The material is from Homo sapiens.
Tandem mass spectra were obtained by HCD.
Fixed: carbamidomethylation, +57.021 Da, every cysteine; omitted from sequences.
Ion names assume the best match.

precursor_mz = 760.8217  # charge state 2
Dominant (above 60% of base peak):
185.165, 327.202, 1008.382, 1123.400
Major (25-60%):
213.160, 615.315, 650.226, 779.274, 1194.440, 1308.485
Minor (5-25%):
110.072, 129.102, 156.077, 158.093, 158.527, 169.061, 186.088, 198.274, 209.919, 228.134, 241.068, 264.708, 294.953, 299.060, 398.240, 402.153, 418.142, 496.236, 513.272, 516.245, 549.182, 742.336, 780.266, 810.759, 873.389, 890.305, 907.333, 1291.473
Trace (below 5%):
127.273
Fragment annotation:
- y1, 156.077
- y3, 418.142
- y4, 549.182
- y5, 650.226
- y6, 779.274
- y7, 907.333
- y8, 1008.382
- y9, 1123.400
- y10, 1194.440
- y11, 1308.485
- b2, 213.160
- b3, 327.202
- b4, 398.240
- b5, 513.272
- y7-NH3, 890.305
- y11-NH3, 1291.473
- b5-NH3, 496.236
- a2, 185.165
- internal NA-CO, 158.093
- internal NA, 186.088
- internal LN, 228.134
- immonium H, 110.072
Putative peptide: VLNADTQETMM[+15.9949]DH (good, 90%); VLNADTQETM[+15.9949]MDH (speculative, 10%)
Modified residues: oxidation on M11; Theoretical neutral mass: 1519.6283 Da; Bonds covered: 10 of 12; Precursor neutral mass: 1519.629 Da; Order not shown by the fragments: V1-L2, M11-D12